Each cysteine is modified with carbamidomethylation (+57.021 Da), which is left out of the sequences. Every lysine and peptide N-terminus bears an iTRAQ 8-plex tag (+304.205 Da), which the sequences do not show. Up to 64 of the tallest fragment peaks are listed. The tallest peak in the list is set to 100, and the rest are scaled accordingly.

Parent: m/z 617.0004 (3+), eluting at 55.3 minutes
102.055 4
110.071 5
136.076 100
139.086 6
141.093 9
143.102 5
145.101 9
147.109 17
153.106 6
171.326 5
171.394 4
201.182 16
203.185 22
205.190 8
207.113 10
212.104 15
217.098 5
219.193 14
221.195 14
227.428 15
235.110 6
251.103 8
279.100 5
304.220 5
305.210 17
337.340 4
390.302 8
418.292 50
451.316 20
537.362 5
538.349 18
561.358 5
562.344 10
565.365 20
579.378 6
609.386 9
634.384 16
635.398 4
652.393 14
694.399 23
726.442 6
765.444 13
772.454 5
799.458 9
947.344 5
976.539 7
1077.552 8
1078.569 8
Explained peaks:
y1 +K 451.316
y2 +S 538.349
y3 +A 609.386
y4 +Y 772.454
b1 +L 418.292
b2 +F 565.365
b3 +S 652.393
b4 +F 799.458
b6 +YD 1077.552
b3-H2O 634.384
a1 390.302
a2 537.362
Y immonium 136.076
tag ion 305.210
Peptide call: LFSFYDYASK
Match confidence: confident, 99%
Could also be: none
Formula: C75[13C]14H129N17[15N]2O23
Mass error: -6.8 ppm
Matched intensity: 50%
Cleavages seen: 8 of 9
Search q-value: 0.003
Residues whose order the peaks leave open: Y5-D6

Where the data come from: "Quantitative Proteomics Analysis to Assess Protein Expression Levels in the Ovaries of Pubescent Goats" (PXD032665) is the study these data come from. The specimen is from Capra hircus. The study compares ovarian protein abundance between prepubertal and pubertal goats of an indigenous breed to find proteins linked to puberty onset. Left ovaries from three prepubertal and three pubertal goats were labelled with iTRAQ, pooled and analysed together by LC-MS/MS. Recorded for this sample: strain: Anhui white goat; material: ovary; itraq mix: prepubertal and pubertal ovaries. The digesting enzyme was trypsin. For these measurements the instrument was Q Exactive HF.